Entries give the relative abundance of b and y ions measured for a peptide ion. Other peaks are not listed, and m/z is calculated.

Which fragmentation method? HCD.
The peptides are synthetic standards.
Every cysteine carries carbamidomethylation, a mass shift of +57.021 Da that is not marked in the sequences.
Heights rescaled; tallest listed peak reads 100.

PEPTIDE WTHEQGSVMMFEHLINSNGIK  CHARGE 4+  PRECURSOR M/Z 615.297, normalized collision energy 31
mz 147.113 abund 100 [y1]
mz 159.113 abund 25 [y3^2+]
mz 260.197 abund 47 [y2]
mz 277.622 abund 4 [b4^2+]
mz 317.218 abund 2 [y3]
mz 370.162 abund 29 [b6^2+]
mz 373.214 abund 9 [y7^2+]
mz 413.678 abund 13 [b7^2+]
mz 431.261 abund 26 [y4]
mz 463.212 abund 6 [b8^2+]
mz 498.285 abund 68 [y9^2+]
mz 518.293 abund 10 [y5]
mz 562.807 abund 5 [y10^2+]
mz 594.252 abund 4 [b10^2+]
mz 632.336 abund 79 [y6]
mz 636.341 abund 51 [y11^2+]
mz 682.294 abund 14 [b5]
mz 701.861 abund 89 [y12^2+]
mz 739.316 abund 17 [b6]
mz 745.420 abund 92 [y7]
mz 758.033 abund 3 [y20^3+]
mz 767.381 abund 88 [y13^2+]
mz 771.358 abund 26 [b20^3+]
mz 800.837 abund 10 [b13^2+]
mz 816.915 abund 3 [y14^2+]
mz 826.348 abund 38 [b7]
mz 857.379 abund 5 [b14^2+]
mz 858.504 abund 48 [y8]
mz 888.942 abund 9 [y16^2+]
mz 995.563 abund 43 [y9]
mz 1017.493 abund 16 [y18^2+]
mz 1056.457 abund 15 [b9]
mz 1271.674 abund 14 [y11]
mz 1776.877 abund 5 [y16]

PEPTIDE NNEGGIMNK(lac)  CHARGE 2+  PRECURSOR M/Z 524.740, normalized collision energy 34
mz 219.134 abund 100 [y1]
mz 229.093 abund 32 [b2]
mz 358.136 abund 3 [b3]
mz 691.344 abund 44 [y6]
mz 820.387 abund 41 [y7]
mz 830.346 abund 4 [b8]

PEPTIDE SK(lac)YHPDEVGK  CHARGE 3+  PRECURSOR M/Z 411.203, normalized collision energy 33
mz 147.113 abund 18 [y1]
mz 204.134 abund 37 [y2]
mz 274.140 abund 5 [y5^2+]
mz 288.155 abund 29 [b2]
mz 294.642 abund 1 [b4^2+]
mz 303.203 abund 25 [y3]
mz 322.666 abund 26 [y6^2+]
mz 391.196 abund 18 [y7^2+]
mz 400.682 abund 4 [b6^2+]
mz 432.245 abund 16 [y4]
mz 451.219 abund 11 [b3]
mz 465.204 abund 5 [b7^2+]
mz 472.727 abund 6 [y8^2+]
mz 543.249 abund 1 [b9^2+]
mz 547.272 abund 27 [y5]
mz 572.785 abund 5 [y9^2+]
mz 588.278 abund 9 [b4]
mz 644.325 abund 100 [y6]
mz 781.384 abund 6 [y7]
mz 800.357 abund 4 [b6]
mz 929.400 abund 14 [b7]
mz 944.447 abund 1 [y8]

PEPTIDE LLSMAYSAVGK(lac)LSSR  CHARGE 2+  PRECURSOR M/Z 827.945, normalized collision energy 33
mz 175.119 abund 51 [y1]
mz 227.175 abund 38 [b2]
mz 262.151 abund 8 [y2]
mz 314.207 abund 35 [b3]
mz 349.183 abund 16 [y3]
mz 462.267 abund 10 [y4]
mz 516.285 abund 8 [b5]
mz 719.405 abund 62 [y6]
mz 818.473 abund 40 [y7]
mz 889.510 abund 40 [y8]
mz 936.486 abund 10 [b9]
mz 976.542 abund 97 [y9]
mz 1139.605 abund 100 [y10]
mz 1210.643 abund 69 [y11]
mz 1341.683 abund 13 [y12]
mz 1428.715 abund 52 [y13]